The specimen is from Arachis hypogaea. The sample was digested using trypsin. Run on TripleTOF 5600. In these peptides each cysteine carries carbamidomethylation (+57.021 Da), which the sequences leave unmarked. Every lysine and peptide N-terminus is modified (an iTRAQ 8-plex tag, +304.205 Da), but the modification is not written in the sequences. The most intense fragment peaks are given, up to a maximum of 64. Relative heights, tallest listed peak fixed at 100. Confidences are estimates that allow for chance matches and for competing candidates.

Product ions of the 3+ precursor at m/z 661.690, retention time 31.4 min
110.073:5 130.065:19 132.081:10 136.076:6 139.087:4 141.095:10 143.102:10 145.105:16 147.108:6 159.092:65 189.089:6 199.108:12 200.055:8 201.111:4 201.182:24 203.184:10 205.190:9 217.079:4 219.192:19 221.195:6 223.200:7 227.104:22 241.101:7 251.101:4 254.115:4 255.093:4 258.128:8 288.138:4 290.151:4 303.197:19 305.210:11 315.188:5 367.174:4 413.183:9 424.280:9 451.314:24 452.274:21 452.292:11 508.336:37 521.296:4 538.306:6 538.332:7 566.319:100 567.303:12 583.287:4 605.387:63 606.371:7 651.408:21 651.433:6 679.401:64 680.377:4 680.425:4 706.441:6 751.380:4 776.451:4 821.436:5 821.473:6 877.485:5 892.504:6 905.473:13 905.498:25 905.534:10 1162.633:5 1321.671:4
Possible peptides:
  FNIPEWAN[Deamidated]TPGK: 0.99
Backbone bonds with an ion: 11 of 11 | Measured neutral mass: 1982.048 Da | Order not shown by the fragments: none
Assignments: {"y1": 451.314, "y2": 508.336, "y3": 605.387, "y3++": 303.197, "y4": 706.441, "y5": 821.473, "y6": 892.504, "b1": 452.274, "b2": 566.319, "b3": 679.401, "b4": 776.451, "b5": 905.498, "b7": 1162.633, "a1": 424.280, "a2": 538.332, "a3": 651.408, "N[Deamidated]T internal": 217.079, "immonium W": 159.092, "tag ion": 305.210}